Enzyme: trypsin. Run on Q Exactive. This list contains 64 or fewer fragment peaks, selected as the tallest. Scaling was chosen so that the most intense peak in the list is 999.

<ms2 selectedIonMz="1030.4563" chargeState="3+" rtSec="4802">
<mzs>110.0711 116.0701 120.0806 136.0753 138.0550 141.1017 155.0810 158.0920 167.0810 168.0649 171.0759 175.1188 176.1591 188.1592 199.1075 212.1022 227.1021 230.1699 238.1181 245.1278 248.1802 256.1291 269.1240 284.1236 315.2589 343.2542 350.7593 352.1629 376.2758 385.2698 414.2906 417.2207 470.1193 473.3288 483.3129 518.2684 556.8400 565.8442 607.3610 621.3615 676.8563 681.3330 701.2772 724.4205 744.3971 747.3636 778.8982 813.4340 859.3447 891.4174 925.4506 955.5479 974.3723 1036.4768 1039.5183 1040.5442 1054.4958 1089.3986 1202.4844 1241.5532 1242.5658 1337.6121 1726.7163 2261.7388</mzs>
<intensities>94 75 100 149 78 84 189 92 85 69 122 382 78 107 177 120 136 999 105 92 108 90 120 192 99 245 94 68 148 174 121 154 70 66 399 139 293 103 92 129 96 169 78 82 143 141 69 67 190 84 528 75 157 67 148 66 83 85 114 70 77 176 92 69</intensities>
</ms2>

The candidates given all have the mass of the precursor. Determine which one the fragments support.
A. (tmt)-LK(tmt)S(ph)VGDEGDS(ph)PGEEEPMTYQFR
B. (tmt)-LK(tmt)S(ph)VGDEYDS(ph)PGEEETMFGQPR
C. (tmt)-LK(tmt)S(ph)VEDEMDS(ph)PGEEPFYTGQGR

Candidate C, (tmt)-LK(tmt)S(ph)VEDEMDS(ph)PGEEPFYTGQGR. Count of matched b and y ions: 3 for A, 3 for B and 9 for C.

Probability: 99%
Peak assignments: 120.0806 is imm. F, 136.0753 is imm. Y, 158.0920 is y1-NH3, 175.1188 is y1, 230.1699 is intact tag, 284.1236 is int(PGE), 315.2589 is a1, 343.2542 is b1, 350.7593 is b2++, 385.2698 is b3-H3PO4++, 417.2207 is y4, 518.2684 is y5, 556.8400 is b6-H3PO4++, 621.3615 is b7-H3PO4++, 681.3330 is y6, 744.3971 is b9-H3PO4++, 925.4506 is y8, 1036.4768 is y9-H2O, 1054.4958 is y9, 1337.6121 is y12